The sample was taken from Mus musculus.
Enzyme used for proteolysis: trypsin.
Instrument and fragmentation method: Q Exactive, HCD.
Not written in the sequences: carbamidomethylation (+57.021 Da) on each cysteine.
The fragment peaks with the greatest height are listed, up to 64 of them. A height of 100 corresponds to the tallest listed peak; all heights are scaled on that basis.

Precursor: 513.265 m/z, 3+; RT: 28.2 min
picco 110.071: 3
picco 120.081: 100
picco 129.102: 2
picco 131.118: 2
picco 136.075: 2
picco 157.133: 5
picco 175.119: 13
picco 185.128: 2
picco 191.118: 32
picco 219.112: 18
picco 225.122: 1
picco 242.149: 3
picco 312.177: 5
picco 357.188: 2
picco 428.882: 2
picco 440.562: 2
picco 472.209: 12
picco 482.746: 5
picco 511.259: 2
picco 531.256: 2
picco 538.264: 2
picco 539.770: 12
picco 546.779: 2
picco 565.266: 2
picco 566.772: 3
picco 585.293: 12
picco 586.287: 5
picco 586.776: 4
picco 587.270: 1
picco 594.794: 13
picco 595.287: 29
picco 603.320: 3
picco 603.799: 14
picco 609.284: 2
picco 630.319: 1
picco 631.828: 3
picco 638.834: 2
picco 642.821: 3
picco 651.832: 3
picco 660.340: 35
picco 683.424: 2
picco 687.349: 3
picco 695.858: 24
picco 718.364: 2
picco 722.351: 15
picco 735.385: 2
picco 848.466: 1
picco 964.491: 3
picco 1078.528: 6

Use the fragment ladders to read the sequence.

The 3+ precursor at m/z 513.265 corresponds to a neutral mass of 1536.773 Da.

y series, read from the C-terminus, beginning at water plus a proton (19.018):
y1 175.119: +156.101 = R
y2 312.177: +137.058 = H
y3 472.209: +160.032 = C(+57.02)
y4 585.293: +113.084 = L/I
y5 722.351: +137.058 = H
y ion 964.491: +242.140 = a mass that would fit E + L/I, or K + N
y ion 1078.528: +114.037 = N
The gap from the last y ion to the whole peptide (MH+) is 459.25, which corresponds to an unresolved gap

So far the sequence reads [gap 459.25]N[gap 242.140]HLCHR, with masses in place of the unread parts. L is written for L/I.

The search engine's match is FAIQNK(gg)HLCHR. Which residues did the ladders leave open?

459.25 Da is FAIQ, whose residues add up to 459.248.
242.140 Da is K(gg), whose residues add up to 242.138.
Whole peptide: calculated 1536.773 Da, measured 1536.773.

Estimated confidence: firm
Explained peaks:
110.07 H immonium
120.08 F immonium
157.13 int. AI-CO
175.12 y_1
185.13 int. AI
191.12 a_2
219.11 b_2
242.15 int. IQ
312.18 y_2
357.19 int. NK(gg)
440.56 y_9+++
472.21 y_3
482.75 y_6++
531.26 y_7-NH3++
539.77 y_7++
585.29 y_4
595.29 y_8-NH3++
603.80 y_8++
651.83 y_9-NH3++
660.34 y_9++
687.35 y_10-NH3++
695.86 y_10++
722.35 y_5
964.49 y_6
1078.53 y_7